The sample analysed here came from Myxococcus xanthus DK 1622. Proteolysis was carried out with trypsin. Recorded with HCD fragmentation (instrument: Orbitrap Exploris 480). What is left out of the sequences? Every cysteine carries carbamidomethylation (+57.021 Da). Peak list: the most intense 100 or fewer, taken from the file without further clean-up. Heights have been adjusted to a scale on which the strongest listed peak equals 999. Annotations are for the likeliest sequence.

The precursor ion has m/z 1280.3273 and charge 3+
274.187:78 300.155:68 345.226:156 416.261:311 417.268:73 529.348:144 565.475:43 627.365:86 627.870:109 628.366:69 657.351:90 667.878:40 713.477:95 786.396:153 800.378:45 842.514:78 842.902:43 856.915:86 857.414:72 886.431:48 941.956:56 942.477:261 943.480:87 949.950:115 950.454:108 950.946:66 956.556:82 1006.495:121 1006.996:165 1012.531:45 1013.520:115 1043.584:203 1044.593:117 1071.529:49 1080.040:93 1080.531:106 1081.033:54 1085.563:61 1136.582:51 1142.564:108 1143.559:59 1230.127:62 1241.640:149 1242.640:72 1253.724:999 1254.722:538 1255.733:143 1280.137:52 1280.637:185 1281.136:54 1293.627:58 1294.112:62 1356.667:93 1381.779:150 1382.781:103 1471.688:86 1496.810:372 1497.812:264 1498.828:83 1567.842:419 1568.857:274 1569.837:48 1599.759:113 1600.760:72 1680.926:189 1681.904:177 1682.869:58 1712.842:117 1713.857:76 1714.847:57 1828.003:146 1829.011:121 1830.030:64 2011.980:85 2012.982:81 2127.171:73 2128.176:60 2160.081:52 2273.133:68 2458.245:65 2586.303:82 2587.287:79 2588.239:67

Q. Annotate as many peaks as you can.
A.
* 274.19 = y_2
* 300.16 = int IEG
* 345.23 = y_3
* 416.26 = y_4
* 417.27 = y_4 isotope
* 529.35 = y_5
* 627.37 = y_12(2+)
* 627.87 = y_12(2+) isotope
* 657.35 = b_5
* 713.48 = y_7
* 786.40 = b_6
* 800.38 = b_14(2+)
* 842.51 = y_8
* 856.92 = b_15(2+)
* 857.41 = b_15(2+) isotope
* 942.48 = b_8
* 943.48 = b_8 isotope
* 949.95 = b_17(2+)
* 950.45 = b_17(2+) isotope
* 956.56 = y_9
* 1006.50 = b_18(2+)
* 1007.00 = b_18(2+) isotope
* 1013.52 = b_9
* 1043.58 = y_10
* 1044.59 = y_10 isotope
* 1071.53 = b_19-17(2+)
* 1080.04 = b_19(2+)
* 1136.58 = b_20(2+)
* 1142.56 = b_10
* 1143.56 = b_10 isotope
* 1241.64 = b_11
* 1242.64 = b_11 isotope
* 1253.72 = y_12
* 1254.72 = y_12 isotope
* 1255.73 = y_12 2nd isotope
* 1293.63 = b_23(2+)
* 1356.67 = b_12
* 1381.78 = y_13
* 1382.78 = y_13 isotope
* 1471.69 = b_13
* 1496.81 = y_14
* 1497.81 = y_14 isotope
* 1498.83 = y_14 2nd isotope
* 1567.84 = y_15
* 1568.86 = y_15 isotope
* 1599.76 = b_14
* 1600.76 = b_14 isotope
* 1680.93 = y_16
* 1712.84 = b_15
* 1713.86 = b_15 isotope
* 1714.85 = b_15 2nd isotope
* 1828.00 = y_17
* 1829.01 = y_17 isotope
* 1830.03 = y_17 2nd isotope
* 2011.98 = b_18
* 2012.98 = b_18 isotope
* 2127.17 = y_20
* 2128.18 = y_20 isotope

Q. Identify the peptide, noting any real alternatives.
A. RQQMIEGVAEVDDQLGELFLADQPISNEALIAAVR 0.99

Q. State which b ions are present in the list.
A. b5, b6, b8, b9, b10, b11, b12, b13, b14, b15, b17, b18, b19, b20 and b23.